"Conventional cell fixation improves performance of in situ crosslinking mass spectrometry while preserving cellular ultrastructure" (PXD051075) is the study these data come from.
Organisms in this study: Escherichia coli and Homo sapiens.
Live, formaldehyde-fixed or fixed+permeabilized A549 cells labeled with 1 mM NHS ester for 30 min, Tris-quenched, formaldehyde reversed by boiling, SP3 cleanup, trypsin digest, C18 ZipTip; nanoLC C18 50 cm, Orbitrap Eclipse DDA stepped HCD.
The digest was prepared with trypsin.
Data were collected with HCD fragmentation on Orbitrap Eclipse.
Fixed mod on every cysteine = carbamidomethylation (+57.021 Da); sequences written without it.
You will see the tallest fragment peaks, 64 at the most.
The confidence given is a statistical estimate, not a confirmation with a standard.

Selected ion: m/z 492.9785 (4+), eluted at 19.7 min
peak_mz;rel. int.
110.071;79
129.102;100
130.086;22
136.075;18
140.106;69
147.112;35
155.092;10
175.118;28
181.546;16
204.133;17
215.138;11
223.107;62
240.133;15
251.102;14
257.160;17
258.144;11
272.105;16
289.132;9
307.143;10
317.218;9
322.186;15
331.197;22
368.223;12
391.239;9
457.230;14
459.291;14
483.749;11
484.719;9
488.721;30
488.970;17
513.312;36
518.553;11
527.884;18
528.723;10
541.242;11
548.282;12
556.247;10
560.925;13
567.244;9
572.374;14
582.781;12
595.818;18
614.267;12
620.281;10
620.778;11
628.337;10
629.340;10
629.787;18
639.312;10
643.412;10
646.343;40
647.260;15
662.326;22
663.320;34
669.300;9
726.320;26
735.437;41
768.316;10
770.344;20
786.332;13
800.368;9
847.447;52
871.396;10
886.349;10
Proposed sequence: KCPSTHSEELHDCIQK
Probability: 99%
Other possibilities: none found
PTMs: only the fixed ones
Molecular formula: C80H129N25O29S2
Calculated monoisotopic mass: 1967.8829 Da
Error: +1.0 ppm
Share of listed intensity explained: 36%
From protein: Glutamate--cysteine ligase regulatory subunit (GCLM, P48507)
Residues: 34-49
Order taken from the database: P3-H6, S7-E9, H11-D12, I14-Q15
Labelled peaks: 110.071 -> imm(H); 129.102 -> y1-18; 130.086 -> y1-17; 147.112 -> y1; 257.160 -> y2-18; 258.144 -> y2-17; 272.105 -> b2-17; 289.132 -> b2; 457.230 -> y7(2+); 488.721 -> precursor-17(4+); 488.970 -> precursor-17(4+)+i; 527.884 -> b13(3+); 528.723 -> b9(2+); 548.282 -> y4; 556.247 -> b5-18; 560.925 -> y14(3+); 614.267 -> y15(3+); 620.778 -> y10-18(2+); 629.787 -> y10(2+); 800.368 -> y6
Likely interfering peptide: SYYLKPSK (2+), giving 251.102 -> b2; 331.197 -> y3; 459.291 -> y4; 572.374 -> y5; 735.437 -> y6